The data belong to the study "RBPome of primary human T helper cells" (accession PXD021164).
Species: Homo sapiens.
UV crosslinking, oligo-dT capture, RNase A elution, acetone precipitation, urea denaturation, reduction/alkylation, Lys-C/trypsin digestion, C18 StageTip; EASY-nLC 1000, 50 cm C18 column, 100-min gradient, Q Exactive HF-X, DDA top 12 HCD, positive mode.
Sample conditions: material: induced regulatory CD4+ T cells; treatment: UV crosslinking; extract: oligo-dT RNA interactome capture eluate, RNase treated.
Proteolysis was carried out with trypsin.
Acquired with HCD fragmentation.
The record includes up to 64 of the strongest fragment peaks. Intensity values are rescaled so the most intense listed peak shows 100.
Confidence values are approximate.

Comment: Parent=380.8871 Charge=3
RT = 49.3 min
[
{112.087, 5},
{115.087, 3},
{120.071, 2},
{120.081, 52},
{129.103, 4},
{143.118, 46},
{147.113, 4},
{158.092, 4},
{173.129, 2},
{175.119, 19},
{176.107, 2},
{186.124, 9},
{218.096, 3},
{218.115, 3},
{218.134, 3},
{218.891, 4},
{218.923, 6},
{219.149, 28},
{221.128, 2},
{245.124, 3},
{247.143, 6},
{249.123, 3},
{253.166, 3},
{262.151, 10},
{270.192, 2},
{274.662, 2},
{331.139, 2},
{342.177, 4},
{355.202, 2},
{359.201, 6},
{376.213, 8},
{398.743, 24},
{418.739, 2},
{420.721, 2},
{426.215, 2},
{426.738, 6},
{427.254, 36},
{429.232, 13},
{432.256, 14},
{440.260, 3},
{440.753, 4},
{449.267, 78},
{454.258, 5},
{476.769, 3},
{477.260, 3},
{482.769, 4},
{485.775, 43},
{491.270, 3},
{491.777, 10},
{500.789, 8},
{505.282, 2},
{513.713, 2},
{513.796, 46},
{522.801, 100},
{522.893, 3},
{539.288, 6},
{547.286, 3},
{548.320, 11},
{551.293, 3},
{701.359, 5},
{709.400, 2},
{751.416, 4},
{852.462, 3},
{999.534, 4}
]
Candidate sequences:
1) [+57.0215]-ILRGPDGLSR - 75%
2) something else - 25%
Neutral mass: 1139.639 Da
Assigned peaks: 112.087 is imm R-NH3, 143.118 is a(1), 158.092 is y(1)-NH3, 175.119 is y(1), 245.124 is y(2)-NH3, 262.151 is y(2), 342.177 is y(7)-H2O^2+, 355.202 is b(6)^2+, 420.721 is y(8)-NH3^2+, 429.232 is y(8)^2+, 432.256 is y(4), 440.260 is b(8)^2+, 476.769 is y(9)-H2O^2+, 477.260 is y(9)-NH3^2+, 485.775 is y(9)^2+, 547.286 is y(5), 701.359 is y(7), 709.400 is b(6)